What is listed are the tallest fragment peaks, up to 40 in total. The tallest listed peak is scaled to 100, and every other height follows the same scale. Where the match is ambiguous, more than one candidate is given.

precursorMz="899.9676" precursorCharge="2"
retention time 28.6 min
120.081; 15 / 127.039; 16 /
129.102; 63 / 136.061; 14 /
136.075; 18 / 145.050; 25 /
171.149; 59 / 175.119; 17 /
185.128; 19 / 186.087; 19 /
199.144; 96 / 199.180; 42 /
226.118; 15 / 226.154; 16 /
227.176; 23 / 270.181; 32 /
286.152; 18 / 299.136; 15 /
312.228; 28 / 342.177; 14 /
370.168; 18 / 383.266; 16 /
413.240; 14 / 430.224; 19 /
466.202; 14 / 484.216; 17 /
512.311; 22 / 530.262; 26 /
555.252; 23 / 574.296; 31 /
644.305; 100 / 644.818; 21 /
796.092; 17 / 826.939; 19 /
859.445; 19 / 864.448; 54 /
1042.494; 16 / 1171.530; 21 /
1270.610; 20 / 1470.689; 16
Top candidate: VVIAEVEAEREAAERGA (99%)
Elemental formula: C75H127N23O28
Theoretical neutral mass: 1797.9221 Da
Precursor mass error: -0.8 ppm
Matched intensity: 41%
Backbone bonds with an ion: 8 of 16
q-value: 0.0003
Measured neutral mass: 1797.921 Da
Residues whose order the peaks leave open: V6-E7, A8-E9, R10-E11, A12-R15, G16-A17
What each peak is: a2 (171.15); b2 (199.14); y3-NH3 (286.15); b3 (312.23); b4 (383.27); int(VIAE) (413.24); y8 2+ (430.22); b5 (512.31); y10 2+ (530.26); y6 (574.30); b15 2+ (826.94); y8 (859.45); y10-NH3 (1042.49); y11-NH3 (1171.53); y12-NH3 (1270.61); y14-NH3 (1470.69)

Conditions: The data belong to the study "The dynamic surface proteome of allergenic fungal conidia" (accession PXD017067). Conditions of this sample: organism: Alternaria alternata; material: resting conidia. Proteolysis was carried out with trypsin. For these measurements the instrument was Q Exactive.